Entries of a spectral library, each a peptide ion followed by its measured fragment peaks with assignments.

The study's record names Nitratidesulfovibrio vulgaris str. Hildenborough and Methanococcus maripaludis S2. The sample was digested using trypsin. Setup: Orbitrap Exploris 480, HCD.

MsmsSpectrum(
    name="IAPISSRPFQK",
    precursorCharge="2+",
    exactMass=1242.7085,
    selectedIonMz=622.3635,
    mz=np.array([129.1027,130.0869,147.1134,157.1342,175.1198,183.1499,185.1293,199.1813,211.1450,227.1763,282.1826,298.1784,425.2344,457.2505,466.2554,481.7768,519.2955,521.2974,521.7923,530.2220,530.3024,541.3120,556.8091,557.3254,565.8220,613.3489,613.8406,703.3566,721.3688,725.4365,758.4090,762.4285,785.4379,831.4536,832.4384,849.4620,859.4567,913.4949,916.4762,931.5060,962.5471,1017.5257,1059.5996,1097.6183,1130.6257]),
    intensity=np.array([3,1,3,7,1,12,6,6,5,3,2,1,1,4,1,2,3,4,5,2,100,2,2,3,18,1,1,1,1,1,1,4,1,2,2,27,1,3,3,2,9,8,20,1,2]),
    label=["y1-H2O","y1-NH3","y1","a2","","PI-CO internal","b2","","PI internal","","b3","PIS internal","y7 2+","","","y8 2+","y4","y9-H2O 2+","y9-NH3 2+","","y9 2+","PISSR internal","","","y10 2+","","","","","b7","","y6","","y7-H2O","y7-NH3","y7","","","","","y8","","y9","b10",""]
)
Reliability: confident

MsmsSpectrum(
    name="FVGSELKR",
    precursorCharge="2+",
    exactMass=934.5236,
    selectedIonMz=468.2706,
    mz=np.array([110.0715,120.0810,120.0917,129.1023,136.0764,136.0873,157.1338,166.0614,175.1190,181.1095,185.1295,192.0779,209.1042,219.1496,243.1470,247.1449,252.1098,304.1673,315.1306,316.6892,322.1873,336.1935,338.1458,340.1786,345.2018,355.1880,394.7354,416.3011,446.2459,450.2472,452.1896,459.2549,463.7472,465.7294,521.2845,523.2288,523.7648,532.2769,532.9327,533.2690,538.6019,538.9413,539.2707,545.3426,551.2582,562.2815,562.6185,562.9518,622.2933,632.3739,636.3140,665.8414,671.3862,672.3719,674.3547,674.8528,684.3474,689.3956,707.3488,730.3613,738.8713,788.4642,812.4482,926.4792]),
    intensity=np.array([20,38,2,5,2,2,19,2,8,3,3,2,9,48,1,10,2,2,2,2,2,2,2,1,10,2,10,4,1,4,3,1,2,1,8,3,2,9,2,4,4,3,2,3,2,3,2,1,2,6,2,2,3,4,2,2,13,100,3,3,5,13,6,7]),
    label=["","imm F","","","","","","","y1","","","","","a2","","b2","","b3","","y5 2+","","y6-H2O 2+","","","y6 2+","","y7 2+","y3","","","","","","","","","","","","","","","","y4","","","","","","y5","","","y6-H2O","y6-NH3","","","","y6","","","","y7","",""]
)
Reliability: confident

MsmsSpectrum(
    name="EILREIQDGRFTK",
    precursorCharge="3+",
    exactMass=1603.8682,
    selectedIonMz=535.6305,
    mz=np.array([101.0707,102.0550,110.0714,120.0809,129.1026,130.0859,136.0752,147.1136,171.1131,175.1192,197.1271,199.1078,215.1388,227.1031,229.1179,242.1855,249.1582,260.1971,277.1171,277.1537,285.1335,299.0605,304.6812,310.1403,328.1512,345.2259,361.2107,371.7224,374.1679,427.2398,436.2434,447.2213,467.2557,475.2206,482.2846,484.7701,494.3050,513.2815,523.6188,526.2862,529.6282,588.2981,595.3701,608.3502,617.8234,623.3429,624.3491,641.3535,673.3661,681.8829,721.4078,723.3838,728.4749,729.8952,730.3788,738.4083,738.8987,742.4374,851.4314,853.4642,871.4807,968.5338,969.5212,997.5119]),
    intensity=np.array([4,9,11,13,40,5,6,9,18,12,5,23,12,12,4,4,5,23,4,4,5,4,11,8,15,23,7,6,9,11,13,5,4,12,50,100,4,9,5,15,31,4,36,7,5,6,6,4,6,19,13,11,8,7,5,6,5,56,6,6,49,10,4,6]),
    label=["imm Q","a1","","imm F","y1-H2O","y1-NH3","","y1","","","","","a2","","","","","","","","","","y5 2+","","","","","","","","","","","","","","b4-H2O","","","","precursor-H2O 3+","","","y5","","b5-H2O","","b5","y11-NH3 2+","y11 2+","","y6","","b12 2+","","y12 2+","","","y7","","","","","b8"]
)
Reliability: confident

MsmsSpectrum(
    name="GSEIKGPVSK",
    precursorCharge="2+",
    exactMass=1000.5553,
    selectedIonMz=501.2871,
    mz=np.array([101.1082,102.0552,110.0714,117.0659,127.0502,129.1024,130.0863,145.0611,145.0982,147.1130,155.0816,173.0932,175.1203,215.1399,216.1344,228.0983,234.1452,242.1881,243.1358,254.1517,256.0929,256.1240,274.1038,308.1975,337.2247,341.1826,359.1943,364.7370,365.2434,370.7204,382.2455,387.1873,403.2081,420.2535,429.2586,430.2671,451.2675,469.2751,472.7763,474.2461,474.7639,483.2780,483.7734,484.2646,487.2884,492.2806,495.3340,515.2847,572.3006,588.2851,597.3762,615.3831,669.3609,710.4543,717.3256,728.4682,740.4373,750.4186,768.4266,830.4135,855.4519,857.5085,858.5255,873.4763]),
    intensity=np.array([3,18,12,11,18,58,16,19,7,34,4,7,4,6,17,3,61,6,5,4,54,3,53,6,7,10,13,17,3,3,22,14,5,32,11,13,3,18,24,5,4,7,7,5,93,45,3,4,13,15,7,100,3,4,23,50,6,5,26,10,11,19,6,5]),
    label=["imm K","imm E","","a2","b2-H2O","y1-H2O","y1-NH3","b2","","y1","GP internal","","","EI-CO internal","y2-H2O","","y2","IK internal","EI internal","GPV internal","b3-H2O","","b3","y6 2+","","GPVS internal","a4","y7 2+","","","KGPV internal","b4","","y8-H2O 2+","y8 2+","y4","","y5-H2O","y9 2+","","","","","","y5","precursor-H2O 2+","","b5","b6","","y6-H2O","y6","b7","y7-H2O","","y7","","b8-H2O","b8","","b9","y8","",""]
)
Reliability: confident

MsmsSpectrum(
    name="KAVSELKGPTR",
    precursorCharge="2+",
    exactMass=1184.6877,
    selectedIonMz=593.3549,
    mz=np.array([101.1079,110.0721,129.1027,143.1182,147.1136,155.1190,171.1140,175.1196,182.1297,183.1144,183.1497,200.1405,271.2142,281.1980,282.1837,299.2086,368.2314,373.2195,386.2405,430.2429,434.2240,435.1681,444.2542,465.1621,469.2901,493.7870,497.2732,503.2825,515.2830,529.3062,550.1913,553.2705,557.2740,558.3388,568.2849,573.2988,574.2892,574.7774,575.2755,576.3224,582.3292,583.2878,584.3459,584.8485,585.3427,600.3743,613.2963,617.8489,628.3692,652.8688,653.3712,671.4236,717.3983,756.4639,781.4321,800.4656,813.4827,869.4912,870.4850,887.4986,969.5508,986.5667,1011.5853,1057.6051]),
    intensity=np.array([9,3,58,3,4,3,4,14,7,6,8,13,4,10,3,18,3,7,6,56,3,3,13,14,8,51,4,3,15,42,18,5,4,33,5,5,4,3,10,5,7,24,18,51,23,3,4,5,16,3,8,33,4,17,6,26,3,4,4,100,3,62,3,57]),
    label=["a1","","","AV-CO internal","","","AV internal","y1","b2-H2O","b2-NH3","","b2","a3","b3-H2O","b3-NH3","b3","b4-H2O","y3","b4","y4","","","y8 2+","","","y9 2+","b5-H2O","","b5","y10 2+","","","","y5","","","","","","","","","precursor-H2O 2+","","","a6","","","b6","","","y6","","b7","","y7","b8","y8-H2O","","y8","","y9","b10","y10"]
)
Reliability: confident